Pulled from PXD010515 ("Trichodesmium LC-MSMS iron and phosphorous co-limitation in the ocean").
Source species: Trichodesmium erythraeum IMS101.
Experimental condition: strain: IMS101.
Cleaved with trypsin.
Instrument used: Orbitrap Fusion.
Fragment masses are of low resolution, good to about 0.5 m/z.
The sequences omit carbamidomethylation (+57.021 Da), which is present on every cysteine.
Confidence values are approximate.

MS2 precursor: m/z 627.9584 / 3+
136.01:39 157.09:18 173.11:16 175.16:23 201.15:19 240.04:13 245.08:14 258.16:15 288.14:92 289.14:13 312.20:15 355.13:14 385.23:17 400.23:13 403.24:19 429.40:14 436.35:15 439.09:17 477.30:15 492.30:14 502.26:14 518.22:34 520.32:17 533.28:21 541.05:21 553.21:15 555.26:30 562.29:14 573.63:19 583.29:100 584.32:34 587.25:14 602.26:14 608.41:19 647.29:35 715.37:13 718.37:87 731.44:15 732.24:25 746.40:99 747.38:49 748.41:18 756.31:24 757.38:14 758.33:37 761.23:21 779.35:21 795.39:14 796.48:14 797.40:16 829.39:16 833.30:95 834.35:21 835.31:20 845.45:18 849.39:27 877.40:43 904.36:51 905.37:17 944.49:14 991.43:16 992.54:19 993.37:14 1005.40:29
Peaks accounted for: immonium Y at 136.01, y1-H2O at 157.09, y1 at 175.16, y2 at 288.14, b3-H2O at 355.13, y3-H2O at 385.23, y3 at 403.24, y4 at 518.22, a5 at 555.26, b5 at 583.29, b5+i at 584.32, y5 at 647.29, y6 at 718.37, b13-H2O^2 at 731.44, b6 at 746.40, b6+i at 747.38, y7 at 833.30, y7+i at 834.35, b15-H2O^2 at 845.45, a7 at 849.39, b7 at 877.40, y8 at 904.36, y8+i at 905.37, y9 at 1005.40
Possible sequences:
  DRTPIYMTADAEDDLR	confident, 99%
Mods: none
Formula: C78H124N22O30S
Mass error: -2.2 ppm
Bond coverage: 11 of 15
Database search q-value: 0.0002
Source protein: DNA-directed RNA polymerase subunit beta (rpoB, Q110H1)
Species: Trichodesmium erythraeum
Measured neutral mass: 1880.853 Da
Residues the ladder does not order: D1-I5